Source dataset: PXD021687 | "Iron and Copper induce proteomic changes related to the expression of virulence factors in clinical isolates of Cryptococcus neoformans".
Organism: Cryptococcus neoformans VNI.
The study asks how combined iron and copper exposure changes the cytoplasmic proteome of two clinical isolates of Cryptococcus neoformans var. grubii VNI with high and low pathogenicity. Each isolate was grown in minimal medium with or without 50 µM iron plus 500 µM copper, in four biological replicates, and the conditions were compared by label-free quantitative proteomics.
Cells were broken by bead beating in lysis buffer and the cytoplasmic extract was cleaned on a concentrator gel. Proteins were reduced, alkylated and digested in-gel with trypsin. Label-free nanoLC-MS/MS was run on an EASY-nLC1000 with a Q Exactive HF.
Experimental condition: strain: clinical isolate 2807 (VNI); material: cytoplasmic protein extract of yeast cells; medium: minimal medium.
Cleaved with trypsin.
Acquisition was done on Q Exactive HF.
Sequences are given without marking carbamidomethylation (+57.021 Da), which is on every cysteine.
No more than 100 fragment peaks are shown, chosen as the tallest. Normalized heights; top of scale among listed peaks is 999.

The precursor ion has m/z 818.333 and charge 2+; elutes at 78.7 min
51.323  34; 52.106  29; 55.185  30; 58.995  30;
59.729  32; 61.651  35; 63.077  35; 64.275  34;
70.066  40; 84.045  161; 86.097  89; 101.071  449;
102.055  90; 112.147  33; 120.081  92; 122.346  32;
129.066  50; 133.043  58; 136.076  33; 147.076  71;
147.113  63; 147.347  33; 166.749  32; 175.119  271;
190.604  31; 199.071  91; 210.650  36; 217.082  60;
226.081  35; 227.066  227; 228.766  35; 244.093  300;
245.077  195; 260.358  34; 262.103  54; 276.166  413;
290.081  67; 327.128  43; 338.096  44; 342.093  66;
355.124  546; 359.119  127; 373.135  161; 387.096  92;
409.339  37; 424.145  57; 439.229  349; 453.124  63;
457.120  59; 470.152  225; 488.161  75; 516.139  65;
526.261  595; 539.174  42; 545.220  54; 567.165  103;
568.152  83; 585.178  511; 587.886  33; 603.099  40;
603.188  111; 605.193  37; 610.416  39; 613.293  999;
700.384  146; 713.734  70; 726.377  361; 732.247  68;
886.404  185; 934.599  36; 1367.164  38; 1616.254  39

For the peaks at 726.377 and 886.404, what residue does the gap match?
The spacing of 160.027 matches cysteine (C) with carbamidomethylation, whose residue mass is 160.031.

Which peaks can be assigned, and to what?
[(175.119, "y1 +R"), (276.166, "y2 +T"), (439.229, "y3 +Y"), (526.261, "y4 +S"), (613.293, "y5 +S"), (726.377, "y6 +L"), (886.404, "y7 +C"), (245.077, "b2 +ED"), (373.135, "b3 +Q"), (488.161, "b4 +D"), (603.188, "b5 +D"), (227.066, "b2-H2O"), (355.124, "b3-H2O"), (470.152, "b4-H2O"), (585.178, "b5-H2O"), (732.247, "b6-H2O"), (102.055, "a1"), (217.082, "a2"), (244.093, "internal DQ"), (359.119, "internal DQD"), (84.045, "immonium E-H2O"), (86.097, "immonium L/I"), (101.071, "immonium Q"), (120.081, "immonium F"), (133.043, "immonium C(cam)"), (136.076, "immonium Y")]

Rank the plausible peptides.
EDQDDFCLSSYTR
How sure: 0.99
Other possibilities: none found

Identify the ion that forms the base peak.
The ion y5 gives the peak at m/z 613.293; it corresponds to the last 5 residues (SSYTR), charge 1+.

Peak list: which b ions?
b2, b3, b4 and b5.

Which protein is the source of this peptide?
acetyl-CoA C-acetyltransferase (CNAG_02918, J9VME3), residues 189 to 201.